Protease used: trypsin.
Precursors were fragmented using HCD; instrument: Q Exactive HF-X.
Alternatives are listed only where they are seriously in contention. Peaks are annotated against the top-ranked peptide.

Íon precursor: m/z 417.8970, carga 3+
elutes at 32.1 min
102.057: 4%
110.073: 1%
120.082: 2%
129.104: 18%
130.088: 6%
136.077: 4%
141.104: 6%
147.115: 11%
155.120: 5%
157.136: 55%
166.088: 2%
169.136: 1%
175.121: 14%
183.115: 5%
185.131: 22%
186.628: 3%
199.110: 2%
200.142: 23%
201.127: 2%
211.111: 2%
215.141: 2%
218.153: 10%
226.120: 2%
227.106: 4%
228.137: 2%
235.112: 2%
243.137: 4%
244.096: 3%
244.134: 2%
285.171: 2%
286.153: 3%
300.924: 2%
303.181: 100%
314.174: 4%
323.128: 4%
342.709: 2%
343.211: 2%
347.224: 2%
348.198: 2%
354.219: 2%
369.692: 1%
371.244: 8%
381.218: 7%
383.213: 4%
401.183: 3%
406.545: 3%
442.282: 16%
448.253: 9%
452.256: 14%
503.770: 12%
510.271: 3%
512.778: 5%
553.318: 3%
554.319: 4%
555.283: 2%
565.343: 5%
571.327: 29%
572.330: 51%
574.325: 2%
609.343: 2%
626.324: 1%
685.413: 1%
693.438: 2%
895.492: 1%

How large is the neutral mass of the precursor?
In daltons, 1250.669, from (m/z − 1.00728) × 3.

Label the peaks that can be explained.
- y1, 147.115
- y2, 218.153
- y3, 381.218
- y4, 452.256
- y5, 565.343
- y6, 693.438
- y6++, 347.224
- y8, 895.492
- y8++, 448.253
- y9++, 512.778
- b2, 228.137
- y1-H2O, 129.104
- y1-NH3, 130.088
- y2-NH3, 201.127
- y9-H2O++, 503.770
- b2-NH3, 211.111
- a2, 200.142
- int. IAY, 348.198
- imm(E), 102.057
- imm(Y), 136.077

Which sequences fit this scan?
- NIESDKIAYAK: confident, 99%

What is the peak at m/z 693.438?
You are looking at y6 at m/z 693.438, which corresponds to the last 6 residues (KIAYAK), charge 1+.

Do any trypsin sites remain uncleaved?
The missed-cleavage count is 1, with no cut after K6.

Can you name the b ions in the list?
b2.